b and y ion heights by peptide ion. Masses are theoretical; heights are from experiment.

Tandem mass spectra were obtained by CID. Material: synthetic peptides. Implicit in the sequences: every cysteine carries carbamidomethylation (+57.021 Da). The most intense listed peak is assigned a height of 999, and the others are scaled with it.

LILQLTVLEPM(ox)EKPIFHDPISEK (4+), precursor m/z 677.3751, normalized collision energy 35
[227.175] 325 [b2]
[276.155] 4 [y2]
[287.166] 2 [y5²⁺]
[340.259] 145 [b3]
[362.526] 3 [y9³⁺]
[363.187] 14 [y3]
[413.209] 44 [y7²⁺]
[437.575] 25 [y11³⁺]
[468.318] 184 [b4]
[476.271] 6 [y4]
[486.743] 26 [y8²⁺]
[529.601] 5 [y13³⁺]
[573.324] 219 [y5]
[581.402] 308 [b5]
[591.811] 31 [y10²⁺]
[642.661] 11 [y16³⁺]
[655.859] 95 [y11²⁺]
[682.450] 21 [b6]
[688.351] 121 [y6]
[709.366] 9 [y18³⁺]
[744.410] 11 [b19³⁺]
[747.061] 29 [y19³⁺]
[762.939] 57 [b13²⁺]
[781.518] 130 [b7]
[793.898] 24 [y13²⁺]
[811.465] 28 [b14²⁺]
[825.410] 52 [y7]
[827.442] 62 [y21³⁺]
[842.424] 999 [y14²⁺]
[865.136] 294 [y22³⁺]
[894.602] 89 [b8]
[906.945] 277 [y15²⁺]
[941.542] 7 [b16²⁺]
[963.487] 527 [y16²⁺]
[972.479] 17 [y8]
[1013.022] 133 [y17²⁺]
[1023.645] 66 [b9]
[1063.546] 272 [y18²⁺]
[1085.563] 5 [y9]
[1116.111] 2 [b19²⁺]
[1120.698] 330 [b10]
[1172.653] 2 [b20²⁺]
[1182.615] 22 [y10]
[1240.659] 5 [y21²⁺]
[1267.733] 1 [b11]
[1310.710] 2 [y11]
[1396.776] 3 [b12]
[1683.841] 3 [y14]

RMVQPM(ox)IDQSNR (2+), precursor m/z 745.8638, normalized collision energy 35
[288.149] 7 [b2]
[289.162] 7 [y2]
[376.194] 11 [y3]
[380.186] 2 [b6²⁺]
[387.217] 31 [b3]
[440.203] 5 [y7²⁺]
[494.241] 5 [b8²⁺]
[504.252] 999 [y4]
[515.276] 129 [b4]
[558.270] 13 [b9²⁺]
[602.293] 23 [y10²⁺]
[612.329] 18 [b5]
[619.279] 27 [y5]
[658.808] 14 [b11²⁺]
[667.813] 15 [y11²⁺]
[732.363] 21 [y6]
[759.364] 11 [b6]
[872.448] 45 [b7]
[879.399] 9 [y7]
[976.452] 47 [y8]
[987.475] 668 [b8]
[1104.510] 8 [y9]
[1115.534] 27 [b9]
[1202.566] 12 [b10]
[1203.579] 16 [y10]
[1316.609] 33 [b11]
[1334.619] 45 [y11]

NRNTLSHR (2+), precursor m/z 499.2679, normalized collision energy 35
[175.119] 631 [y1]
[271.151] 169 [b2]
[300.167] 28 [b5²⁺]
[307.174] 44 [y5²⁺]
[312.178] 668 [y2]
[343.683] 94 [b6²⁺]
[364.196] 56 [y6²⁺]
[385.194] 132 [b3]
[399.210] 304 [y3]
[412.212] 116 [b7²⁺]
[442.246] 267 [y7²⁺]
[486.242] 152 [b4]
[512.294] 99 [y4]
[599.326] 131 [b5]
[613.342] 147 [y5]
[686.358] 317 [b6]
[727.385] 322 [y6]
[823.417] 999 [b7]
[883.486] 77 [y7]

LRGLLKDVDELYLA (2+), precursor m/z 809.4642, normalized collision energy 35
[270.192] 15 [b2]
[327.214] 9 [b3]
[366.202] 16 [y3]
[398.756] 5 [b7²⁺]
[440.298] 52 [b4]
[448.290] 11 [b8²⁺]
[479.286] 12 [y4]
[505.803] 38 [b9²⁺]
[533.277] 1 [y9²⁺]
[553.382] 222 [b5]
[570.325] 47 [b10²⁺]
[608.329] 21 [y5]
[626.867] 159 [b11²⁺]
[646.361] 4 [y11²⁺]
[681.477] 140 [b6]
[708.398] 621 [b12²⁺]
[723.356] 7 [y6]
[752.922] 19 [y13²⁺]
[764.940] 999 [b13²⁺]
[796.504] 121 [b7]
[822.424] 6 [y7]
[895.572] 120 [b8]
[937.451] 4 [y8]
[1010.599] 181 [b9]
[1065.546] 22 [y9]
[1139.642] 77 [b10]
[1178.630] 9 [y10]
[1252.726] 131 [b11]
[1291.714] 1 [y11]
[1348.736] 11 [y12]
[1415.789] 31 [b12]
[1504.837] 1 [y13]